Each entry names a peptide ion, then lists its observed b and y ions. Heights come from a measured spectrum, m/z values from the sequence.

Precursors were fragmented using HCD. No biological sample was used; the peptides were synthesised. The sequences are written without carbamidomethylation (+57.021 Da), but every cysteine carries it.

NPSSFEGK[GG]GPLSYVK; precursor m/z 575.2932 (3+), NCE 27
(763.43 100)(y7) (706.41 50)(y6) (353.71 30)(y6^2) (496.28 27)(y4) (531.80 26)(y9^2) (756.89 23)(y13^2) (805.41 20)(y14^2) (147.11 18)(y1)
(212.10 18)(b2) (382.22 16)(y7^2) (503.29 15)(y8^2) (713.37 15)(y12^2) (669.86 13)(y11^2) (609.36 12)(y5) (246.18 9)(y2) (662.28 9)(b6)
(409.24 8)(y3) (558.26 7)(b10^2) (596.32 7)(y10^2) (719.30 5)(b7) (1062.59 5)(y9) (481.22 4)(b8^2) (299.14 3)(b3) (305.18 3)(y5^2)
(386.17 3)(b4) (789.38 3)(b14^2) (1005.57 3)(y8) (1018.46 3)(b9)

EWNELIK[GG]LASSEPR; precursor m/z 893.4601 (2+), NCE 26
(1001.54 100)(y8) (646.32 64)(y6) (1114.62 63)(y9) (759.40 61)(y7) (575.28 58)(y5) (272.17 40)(y2) (672.30 33)(b5) (735.90 31)(y12^2)
(1227.71 31)(y10) (785.38 24)(b6) (559.21 22)(b4) (488.25 21)(y4) (1211.64 17)(b9) (401.21 15)(y3) (1027.52 15)(b7) (1140.60 14)(b8)
(1356.75 14)(y11) (316.13 10)(b2) (1470.79 9)(y12) (430.17 8)(b3) (828.94 7)(y13^2) (1298.67 6)(b10) (1514.75 6)(b12) (678.88 4)(y11^2)
(175.12 3)(y1)

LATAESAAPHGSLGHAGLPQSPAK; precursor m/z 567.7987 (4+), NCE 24
(695.36 100)(y22^3) (185.13 45)(b2) (637.99 40)(y20^3) (661.67 35)(y21^3) (719.03 23)(y23^3) (594.98 22)(y19^3) (777.41 21)(y16^2) (627.35 14)(y6)
(632.32 13)(b14^2) (286.18 9)(b3) (542.29 9)(y17^3) (891.97 9)(y19^2) (812.93 8)(y17^2) (518.61 7)(y16^3) (956.49 7)(y20^2) (565.97 5)(y18^3)
(797.45 5)(y8) (848.45 4)(y18^2) (314.18 3)(y6^2) (660.36 3)(y14^2) (868.49 3)(y9) (486.26 2)(b5) (728.89 2)(y15^2) (315.20 1)(y3)
(357.21 1)(b4)

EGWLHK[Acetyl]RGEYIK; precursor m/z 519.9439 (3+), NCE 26
(536.80 100)(y8^2) (593.34 65)(y9^2) (649.82 35)(b10^2) (686.38 34)(y10^2) (147.11 31)(y1) (468.27 31)(y7^2) (706.36 28)(b11^2) (714.89 28)(y11^2)
(373.15 11)(b3) (568.29 11)(b9^2) (383.22 7)(y6^2) (423.26 4)(y3) (260.20 3)(y2) (623.29 3)(b5) (187.07 2)(b2) (486.23 1)(b4)

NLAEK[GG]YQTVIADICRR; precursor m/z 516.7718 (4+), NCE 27
(612.98 100)(y14^3) (552.30 83)(y9^2) (697.86 48)(y11^2) (452.25 40)(y7^2) (616.33 36)(y10^2) (228.13 34)(b2) (501.78 34)(y8^2) (818.93 18)(y12^2)
(546.29 14)(y12^3) (302.67 12)(y4^2) (395.70 12)(y6^2) (299.17 11)(b3) (589.31 11)(y13^3) (650.68 8)(y15^3) (175.12 3)(y1)